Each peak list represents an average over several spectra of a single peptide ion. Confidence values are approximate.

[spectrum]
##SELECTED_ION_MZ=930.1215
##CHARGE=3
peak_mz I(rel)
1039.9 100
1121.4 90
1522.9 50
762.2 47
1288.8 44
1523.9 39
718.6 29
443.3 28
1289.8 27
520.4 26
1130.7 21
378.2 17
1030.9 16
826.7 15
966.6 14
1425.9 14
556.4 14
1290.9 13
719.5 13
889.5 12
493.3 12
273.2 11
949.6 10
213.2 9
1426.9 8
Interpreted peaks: 1130.7 y10, 1288.8 y12 +GT, 1425.9 y13 +H, 1522.9 y14 +P, 762.2 y14++, 826.7 y15++ +E, 1039.9 y19++, 1121.4 y20++ +Y, 1030.9 y19-H2O++, 520.4 a5, 1289.8 y12 13C, 1426.9 y13 13C, 1523.9 y14 13C
Top hit: FADDVYLPTDEPHGTIEATLISRPM (prob. 0.90)
Modifications: none
Calculated monoisotopic mass: 2787.3425 Da
Share of listed intensity explained: 73%
Stretches of unproven order: F1-V5, L7-D10, G14-T15, I16-M25

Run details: The specimen is from Zea mays. Fragmentation was carried out by HCD. Fragment tolerance: 0.5 m/z.